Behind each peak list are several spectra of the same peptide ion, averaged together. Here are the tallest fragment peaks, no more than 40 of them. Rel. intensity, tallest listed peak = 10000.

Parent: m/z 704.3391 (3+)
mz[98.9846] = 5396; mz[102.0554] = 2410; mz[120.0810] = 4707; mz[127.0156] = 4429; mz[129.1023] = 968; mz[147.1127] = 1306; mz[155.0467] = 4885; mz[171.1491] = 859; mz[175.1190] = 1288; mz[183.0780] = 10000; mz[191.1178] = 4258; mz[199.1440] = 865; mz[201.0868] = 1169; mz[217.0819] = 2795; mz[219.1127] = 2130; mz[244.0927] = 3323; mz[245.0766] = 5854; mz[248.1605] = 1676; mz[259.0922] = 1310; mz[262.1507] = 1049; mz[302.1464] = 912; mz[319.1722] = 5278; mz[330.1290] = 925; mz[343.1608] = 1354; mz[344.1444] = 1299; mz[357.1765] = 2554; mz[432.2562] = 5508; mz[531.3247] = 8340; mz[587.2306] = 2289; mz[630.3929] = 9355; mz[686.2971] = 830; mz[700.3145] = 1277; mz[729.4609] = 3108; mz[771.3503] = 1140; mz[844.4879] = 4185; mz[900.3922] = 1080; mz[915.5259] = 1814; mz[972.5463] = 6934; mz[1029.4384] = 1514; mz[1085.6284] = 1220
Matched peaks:
y1 +K 147.1127
y2 +T 248.1605
b2 +ED 245.0766
b6 587.2306
b7 +V 686.2971
y1-H2O 129.1023
a1 102.0554
a2 217.0819
imm(F) 120.0810
Candidates, best first:
1. EDADGVVLTFELTQSEETK 0.90
Formula: C90H143N21O37
Bond coverage: 5 of 18
Order not fixed by the main ion series: E1-D2, A3-V6, L8-E17

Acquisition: The sample was obtained from Escherichia coli. Dissociation method: HCD.